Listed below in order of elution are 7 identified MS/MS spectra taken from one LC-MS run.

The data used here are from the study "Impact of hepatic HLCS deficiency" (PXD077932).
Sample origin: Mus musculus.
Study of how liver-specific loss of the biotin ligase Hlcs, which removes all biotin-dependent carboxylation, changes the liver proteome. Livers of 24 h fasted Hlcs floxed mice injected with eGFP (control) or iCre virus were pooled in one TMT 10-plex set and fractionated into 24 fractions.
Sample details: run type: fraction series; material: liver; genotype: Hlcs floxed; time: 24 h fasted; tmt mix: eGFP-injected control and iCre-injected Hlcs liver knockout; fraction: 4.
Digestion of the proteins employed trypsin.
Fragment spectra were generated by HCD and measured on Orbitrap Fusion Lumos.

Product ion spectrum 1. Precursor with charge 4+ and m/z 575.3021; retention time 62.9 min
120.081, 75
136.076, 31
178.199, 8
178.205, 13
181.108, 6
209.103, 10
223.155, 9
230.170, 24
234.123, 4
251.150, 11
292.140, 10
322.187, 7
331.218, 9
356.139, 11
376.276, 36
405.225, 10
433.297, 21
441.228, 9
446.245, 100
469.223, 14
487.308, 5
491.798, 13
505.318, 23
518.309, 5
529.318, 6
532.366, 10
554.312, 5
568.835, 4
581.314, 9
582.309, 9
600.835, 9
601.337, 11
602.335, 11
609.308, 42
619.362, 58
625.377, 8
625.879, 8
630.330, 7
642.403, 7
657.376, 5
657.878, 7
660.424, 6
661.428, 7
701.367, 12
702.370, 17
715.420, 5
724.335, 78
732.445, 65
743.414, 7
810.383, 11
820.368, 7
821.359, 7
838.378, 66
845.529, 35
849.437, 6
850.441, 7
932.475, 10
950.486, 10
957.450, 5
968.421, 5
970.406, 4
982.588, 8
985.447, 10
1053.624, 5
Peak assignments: y(1) 376.276, y(2) 505.318, y(3) 619.362, y(4) 732.445, y(5) 845.529, y(6) 982.588, y(6)++ 491.798, y(7) 1053.624, y(8)++ 600.835, y(9)++ 657.376, b(1) 331.218, b(2) 446.245, b(3) 609.308, b(4) 724.335, b(5) 838.378, b(6) 985.447, y(2)-H2O 487.308, y(3)-NH3 602.335, y(4)-NH3 715.420, y(7)-H2O++ 518.309, y(8)-CH4SO++ 568.835, y(9)-CH4SO++ 625.377, b(5)-H2O 820.368, b(5)-NH3 821.359, b(6)-NH3 968.421, a(3) 581.314, a(5) 810.383, a(6) 957.450, internal-AH-CO 181.108, internal-AH 209.103, internal-HL-CO 223.155, internal-HL 251.150, internal-AHL 322.187, internal-M[Oxidation]AH 356.139, internal-LM[Oxidation]AH 469.223, immonium F 120.081, immonium Y 136.076, whole tag 230.170, y(8)++ iso1 601.337, y(9)-CH4SO++ iso1 625.879, y(9)++ iso1 657.878
Peptide: [TMT6plex]-TDYDNFLM[Oxidation]AHLINEK[TMT6plex]
Estimated probability: 0.99

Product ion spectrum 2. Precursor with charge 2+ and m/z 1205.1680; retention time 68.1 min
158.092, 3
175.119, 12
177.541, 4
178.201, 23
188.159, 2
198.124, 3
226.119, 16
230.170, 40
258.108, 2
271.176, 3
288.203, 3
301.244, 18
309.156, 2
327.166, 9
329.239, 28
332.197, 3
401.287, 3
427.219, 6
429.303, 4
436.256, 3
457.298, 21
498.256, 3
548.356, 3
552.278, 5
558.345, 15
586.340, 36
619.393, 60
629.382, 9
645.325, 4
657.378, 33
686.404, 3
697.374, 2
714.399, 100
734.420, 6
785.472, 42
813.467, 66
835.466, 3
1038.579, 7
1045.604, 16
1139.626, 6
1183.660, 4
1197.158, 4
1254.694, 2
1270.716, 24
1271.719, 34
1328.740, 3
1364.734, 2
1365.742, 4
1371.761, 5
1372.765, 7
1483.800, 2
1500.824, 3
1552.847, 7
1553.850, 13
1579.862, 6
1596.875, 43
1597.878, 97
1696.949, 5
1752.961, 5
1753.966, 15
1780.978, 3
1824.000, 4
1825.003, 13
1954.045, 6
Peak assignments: y(1) 175.119, y(2) 288.203, y(3) 401.287, y(4) 548.356, y(5) 619.393, y(6) 734.420, y(7) 835.466, y(9) 1045.604, y(11) 1270.716, y(12) 1371.761, y(14) 1596.875, y(16) 1752.961, y(17) 1824.000, b(1) 329.239, b(2) 457.298, b(3) 586.340, b(4) 657.378, b(5) 714.399, b(6) 813.467, b(8) 1038.579, b(9) 1139.626, b(11) 1364.734, y(1)-NH3 158.092, y(2)-NH3 271.176, y(14)-NH3 1579.862, b(5)-NH3 697.374, a(1) 301.244, a(2) 429.303, a(3) 558.345, a(4) 629.382, a(5) 686.404, a(6) 785.472, internal-PQ-CO 198.124, internal-PQ 226.119, internal-QE 258.108, internal-PQT-H2O 309.156, internal-PQT 327.166, internal-AFL 332.197, internal-PLTD 427.219, internal-PQPL 436.256, internal-PLTDA 498.256, internal-PQTPQ 552.278, internal-PLTDAF 645.325, whole tag 230.170, y(11) iso1 1271.719, b(11) iso1 1365.742, y(12) iso1 1372.765
Peptide: [TMT6plex]-VQEAGVPQTPQPLTDAFLLR
Estimated probability: 0.99

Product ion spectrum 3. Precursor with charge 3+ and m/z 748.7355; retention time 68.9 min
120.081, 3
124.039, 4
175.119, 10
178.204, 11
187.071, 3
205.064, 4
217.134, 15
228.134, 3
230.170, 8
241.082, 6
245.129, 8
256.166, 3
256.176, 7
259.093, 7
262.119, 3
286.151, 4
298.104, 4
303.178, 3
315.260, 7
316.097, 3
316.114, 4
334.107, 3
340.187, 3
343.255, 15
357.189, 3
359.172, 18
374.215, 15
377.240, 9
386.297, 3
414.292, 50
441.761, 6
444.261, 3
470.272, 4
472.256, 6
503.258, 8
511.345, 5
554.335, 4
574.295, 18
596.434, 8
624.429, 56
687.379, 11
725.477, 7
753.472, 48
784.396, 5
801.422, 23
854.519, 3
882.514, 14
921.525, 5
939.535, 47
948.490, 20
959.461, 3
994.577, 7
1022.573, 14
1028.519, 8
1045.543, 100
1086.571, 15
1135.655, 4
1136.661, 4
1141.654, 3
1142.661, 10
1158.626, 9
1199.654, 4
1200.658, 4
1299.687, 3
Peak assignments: y(1) 175.119, y(2) 303.178, y(3) 374.215, y(4) 503.258, y(5) 574.295, y(6) 687.379, y(7) 801.422, y(8) 948.490, y(9) 1045.543, y(10) 1158.626, b(1) 343.255, b(2) 414.292, b(3) 511.345, b(4) 624.429, b(5) 753.472, b(6) 882.514, b(7) 939.535, b(8) 1086.571, b(9) 1199.654, y(2)-NH3 286.151, y(3)-NH3 357.189, y(7)-NH3 784.396, y(9)-NH3 1028.519, b(7)-H2O 921.525, b(8)-CH4SO 1022.573, b(9)-CH4SO 1135.655, a(1) 315.260, a(2) 386.297, a(4) 596.434, a(5) 725.477, a(6) 854.519, internal-EG 187.071, internal-GM[Oxidation] 205.064, internal-PF-CO 217.134, internal-NL 228.134, internal-EE-H2O 241.082, internal-PF 245.129, internal-EE 259.093, internal-FN 262.119, internal-EEG-H2O 298.104, internal-EGM[Oxidation]-H2O 316.097, internal-EEG 316.114, internal-EGM[Oxidation] 334.107, internal-PLE 340.187, internal-PFN 359.172, internal-LPFN 472.256, immonium F 120.081, whole tag 230.170, b(9)-CH4SO iso1 1136.661, b(9) iso1 1200.658
Peptide: [TMT6plex]-IAPLEEGM[Oxidation]LPFNLAEAQR
Estimated probability: 0.99

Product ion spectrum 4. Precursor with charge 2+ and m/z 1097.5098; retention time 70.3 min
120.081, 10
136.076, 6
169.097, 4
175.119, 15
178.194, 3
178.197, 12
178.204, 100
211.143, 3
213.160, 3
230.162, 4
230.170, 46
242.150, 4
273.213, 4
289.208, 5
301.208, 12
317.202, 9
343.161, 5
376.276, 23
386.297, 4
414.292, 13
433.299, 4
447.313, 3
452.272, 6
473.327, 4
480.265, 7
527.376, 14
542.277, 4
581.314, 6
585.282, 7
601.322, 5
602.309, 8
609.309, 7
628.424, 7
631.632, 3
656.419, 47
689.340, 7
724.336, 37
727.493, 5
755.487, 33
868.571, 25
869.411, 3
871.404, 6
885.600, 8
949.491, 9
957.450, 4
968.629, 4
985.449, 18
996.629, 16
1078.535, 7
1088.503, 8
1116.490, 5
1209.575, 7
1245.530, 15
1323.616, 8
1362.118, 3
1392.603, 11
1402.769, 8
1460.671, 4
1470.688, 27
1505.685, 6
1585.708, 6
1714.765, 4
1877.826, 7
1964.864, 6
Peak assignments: y(1) 175.119, y(5) 602.309, y(6) 689.340, y(8) 949.491, y(9) 1078.535, y(10) 1209.575, y(11) 1323.616, y(12) 1470.688, y(13) 1585.708, y(14) 1714.765, y(15) 1877.826, b(1) 317.202, b(2) 480.265, b(3) 609.309, b(4) 724.336, b(5) 871.404, b(6) 985.449, b(7) 1116.490, b(8) 1245.530, b(9) 1392.603, b(10) 1505.685, y(5)-NH3 585.282, a(1) 289.208, a(2) 452.272, a(3) 581.314, a(6) 957.450, p-H2O++ 1088.503, immonium F 120.081, immonium Y 136.076, whole tag 230.170
Peptide: [TMT6plex]-SYEDFNMEFLSPC[Carbamidomethyl]GLR
Estimated probability: 0.99

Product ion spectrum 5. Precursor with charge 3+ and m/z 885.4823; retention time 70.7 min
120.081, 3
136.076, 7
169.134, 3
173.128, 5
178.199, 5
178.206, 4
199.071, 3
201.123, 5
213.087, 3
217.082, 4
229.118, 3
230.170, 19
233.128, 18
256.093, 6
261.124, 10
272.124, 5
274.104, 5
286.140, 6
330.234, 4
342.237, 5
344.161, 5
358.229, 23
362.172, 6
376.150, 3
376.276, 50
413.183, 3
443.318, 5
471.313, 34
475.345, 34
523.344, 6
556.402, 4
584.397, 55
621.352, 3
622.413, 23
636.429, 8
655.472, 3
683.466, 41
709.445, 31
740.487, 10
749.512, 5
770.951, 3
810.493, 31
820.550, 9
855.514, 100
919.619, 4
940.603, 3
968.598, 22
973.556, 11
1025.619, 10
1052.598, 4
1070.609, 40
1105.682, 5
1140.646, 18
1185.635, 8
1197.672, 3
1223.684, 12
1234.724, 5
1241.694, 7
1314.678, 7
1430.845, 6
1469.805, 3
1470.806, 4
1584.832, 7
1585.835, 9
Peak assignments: y(1) 376.276, y(2) 475.345, y(3) 622.413, y(4) 709.445, y(5) 810.493, y(6) 973.556, y(7) 1070.609, y(8) 1185.635, y(9) 1314.678, b(1) 358.229, b(2) 471.313, b(3) 584.397, b(4) 683.466, b(5) 740.487, b(6) 855.514, b(7) 968.598, b(8) 1025.619, b(9) 1140.646, b(10) 1241.694, b(12) 1469.805, b(13) 1584.832, y(7)-H2O 1052.598, b(10)-H2O 1223.684, a(1) 330.234, a(2) 443.318, a(3) 556.402, a(4) 655.472, a(7) 940.603, internal-TV-CO 173.128, internal-DT-H2O 199.071, internal-TV 201.123, internal-DP 213.087, internal-DT 217.082, internal-DI 229.118, internal-PY-CO 233.128, internal-GDT-H2O 256.093, internal-PY 261.124, internal-VGD 272.124, internal-GDT 274.104, internal-GDI 286.140, internal-PYT-H2O 344.161, internal-PYT 362.172, internal-DPY 376.150, immonium F 120.081, immonium Y 136.076, whole tag 230.170, b(12) iso1 1470.806, b(13) iso1 1585.835
Peptide: [TMT6plex]-QILVGDIGDTVEDPYTSFVK[TMT6plex]
Estimated probability: 0.99

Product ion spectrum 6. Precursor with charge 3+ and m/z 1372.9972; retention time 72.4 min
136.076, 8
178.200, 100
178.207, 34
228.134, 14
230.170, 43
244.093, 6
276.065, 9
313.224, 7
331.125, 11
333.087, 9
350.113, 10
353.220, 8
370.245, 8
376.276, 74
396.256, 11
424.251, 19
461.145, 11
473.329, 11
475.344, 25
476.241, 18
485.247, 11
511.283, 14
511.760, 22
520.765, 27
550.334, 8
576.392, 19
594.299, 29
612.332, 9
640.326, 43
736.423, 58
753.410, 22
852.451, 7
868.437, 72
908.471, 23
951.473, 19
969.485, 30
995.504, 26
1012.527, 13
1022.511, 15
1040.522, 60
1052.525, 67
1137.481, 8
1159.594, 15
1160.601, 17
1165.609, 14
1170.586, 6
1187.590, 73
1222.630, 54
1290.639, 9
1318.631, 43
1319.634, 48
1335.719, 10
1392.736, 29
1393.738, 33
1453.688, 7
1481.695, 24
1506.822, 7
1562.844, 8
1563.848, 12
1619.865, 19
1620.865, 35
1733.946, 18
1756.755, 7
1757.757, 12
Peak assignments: y(1) 376.276, y(2) 475.344, y(3) 576.392, y(4) 736.423, y(6) 908.471, y(7) 995.504, y(8) 1052.525, y(9) 1165.609, y(10) 1222.630, y(11) 1335.719, y(12) 1392.736, y(14) 1562.844, y(15) 1619.865, b(2) 424.251, b(3) 511.283, b(4) 640.326, b(5) 753.410, b(6) 868.437, b(7) 969.485, b(7)++ 485.247, b(8) 1040.522, b(8)++ 520.765, b(9) 1187.590, b(9)++ 594.299, b(10) 1318.631, b(11) 1481.695, b(13) 1756.755, b(7)-H2O 951.473, b(7)-H2O++ 476.241, b(8)-H2O 1022.511, b(8)-H2O++ 511.760, a(2) 396.256, a(4) 612.332, a(8) 1012.527, a(9) 1159.594, a(10) 1290.639, internal-NI 228.134, internal-EN 244.093, internal-C[Carbamidomethyl]D 276.065, internal-SEN 331.125, internal-C[Carbamidomethyl]DG 333.087, internal-C[Carbamidomethyl]DGQ 461.145, immonium Y 136.076, whole tag 230.170, a(9) iso1 1160.601, b(10) iso1 1319.634, y(12) iso1 1393.738, y(14) iso1 1563.848, y(15) iso1 1620.865, b(13) iso1 1757.757
Peptide: [TMT6plex]-GHSELDTAFMYC[Carbamidomethyl]DGQSENILGGLGLGLGSGDC[Carbamidomethyl]TVK[TMT6plex]
Estimated probability: 0.99

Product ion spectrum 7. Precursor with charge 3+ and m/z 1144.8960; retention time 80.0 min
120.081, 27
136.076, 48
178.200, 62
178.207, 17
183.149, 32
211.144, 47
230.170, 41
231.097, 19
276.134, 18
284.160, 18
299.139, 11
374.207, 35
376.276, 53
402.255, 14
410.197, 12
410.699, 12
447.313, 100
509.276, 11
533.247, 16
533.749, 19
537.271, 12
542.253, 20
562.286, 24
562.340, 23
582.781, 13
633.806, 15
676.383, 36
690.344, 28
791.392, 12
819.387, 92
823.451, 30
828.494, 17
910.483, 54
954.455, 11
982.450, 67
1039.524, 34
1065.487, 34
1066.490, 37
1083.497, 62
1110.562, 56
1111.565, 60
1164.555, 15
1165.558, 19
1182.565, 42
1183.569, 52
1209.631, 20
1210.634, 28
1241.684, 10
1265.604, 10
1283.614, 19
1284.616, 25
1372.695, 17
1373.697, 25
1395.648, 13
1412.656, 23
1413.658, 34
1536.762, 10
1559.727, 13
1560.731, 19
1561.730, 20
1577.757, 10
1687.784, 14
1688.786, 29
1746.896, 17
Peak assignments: y(1) 376.276, y(2) 447.313, y(3) 562.340, y(4) 676.383, y(5) 823.451, y(6) 910.483, y(7) 1039.524, y(8) 1110.562, y(9) 1209.631, y(10) 1372.695, b(2) 402.255, b(3) 562.286, b(4) 690.344, b(5) 819.387, b(6) 982.450, b(7) 1083.497, b(8) 1182.565, b(9) 1283.614, b(10) 1412.656, b(11) 1559.727, b(12) 1687.784, b(7)-H2O 1065.487, b(8)-H2O 1164.555, b(9)-H2O 1265.604, a(5) 791.392, a(6) 954.455, internal-PL-CO 183.149, internal-PL 211.144, internal-TE 231.097, internal-FQ 276.134, internal-PLY 374.207, internal-PLYY 537.271, immonium F 120.081, immonium Y 136.076, whole tag 230.170, b(7)-H2O iso1 1066.490, y(8) iso1 1111.565, b(8)-H2O iso1 1165.558, b(8) iso1 1183.569, y(9) iso1 1210.634, b(9) iso1 1284.616, y(10) iso1 1373.697, b(10) iso1 1413.658, b(11) iso1 1560.731, b(11) iso2 1561.730
Peptide: [TMT6plex]-TAC[Carbamidomethyl]QEYTVTEFQPLYYVAESFNDAK[TMT6plex]
Estimated probability: 0.99